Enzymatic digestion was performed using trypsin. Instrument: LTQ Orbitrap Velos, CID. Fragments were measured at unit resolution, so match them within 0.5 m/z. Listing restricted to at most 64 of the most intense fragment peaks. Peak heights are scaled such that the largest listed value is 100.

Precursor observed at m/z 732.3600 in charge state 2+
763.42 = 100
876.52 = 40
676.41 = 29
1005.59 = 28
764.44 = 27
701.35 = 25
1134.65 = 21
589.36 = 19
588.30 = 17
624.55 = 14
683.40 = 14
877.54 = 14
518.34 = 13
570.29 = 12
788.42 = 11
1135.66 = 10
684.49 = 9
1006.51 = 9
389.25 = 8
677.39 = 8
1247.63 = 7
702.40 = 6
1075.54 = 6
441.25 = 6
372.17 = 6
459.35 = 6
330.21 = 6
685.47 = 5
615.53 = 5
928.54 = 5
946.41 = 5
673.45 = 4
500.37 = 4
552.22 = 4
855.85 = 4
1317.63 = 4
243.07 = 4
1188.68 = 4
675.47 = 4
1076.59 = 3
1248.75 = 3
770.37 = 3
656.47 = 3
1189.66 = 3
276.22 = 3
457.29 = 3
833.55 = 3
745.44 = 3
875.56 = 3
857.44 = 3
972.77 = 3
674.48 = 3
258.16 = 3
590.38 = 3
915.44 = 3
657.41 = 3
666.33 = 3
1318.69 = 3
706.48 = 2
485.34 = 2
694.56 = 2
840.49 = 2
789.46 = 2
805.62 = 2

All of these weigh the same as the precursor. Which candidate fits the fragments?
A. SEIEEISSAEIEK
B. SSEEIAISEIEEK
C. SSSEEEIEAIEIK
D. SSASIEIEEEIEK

Answer A: SEIEEISSAEIEK.

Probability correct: 99%
Peaks accounted for: 258.16 (y2-H2O) | 276.22 (y2) | 330.21 (b3) | 372.17 (y3-NH3) | 389.25 (y3) | 441.25 (b4-H2O) | 459.35 (b4) | 500.37 (y4-H2O) | 518.34 (y4) | 570.29 (b5-H2O) | 588.30 (b5) | 589.36 (y5) | 590.38 (y5 13C) | 624.55 (y11²⁺) | 676.41 (y6) | 677.39 (y6 13C) | 683.40 (b6-H2O) | 701.35 (b6) | 702.40 (b6 13C) | 745.44 (y7-H2O) | 763.42 (y7) | 764.44 (y7 13C) | 770.37 (b7-H2O) | 788.42 (b7) | 789.46 (b7 13C) | 857.44 (b8-H2O) | 875.56 (b8) | 876.52 (y8) | 877.54 (y8 13C) | 928.54 (b9-H2O) | 946.41 (b9) | 1005.59 (y9) | 1006.51 (y9 13C) | 1075.54 (b10) | 1076.59 (b10 13C) | 1134.65 (y10) | 1135.66 (y10 13C) | 1188.68 (b11) | 1189.66 (b11 13C) | 1247.63 (y11) | 1248.75 (y11 13C) | 1317.63 (b12) | 1318.69 (b12 13C)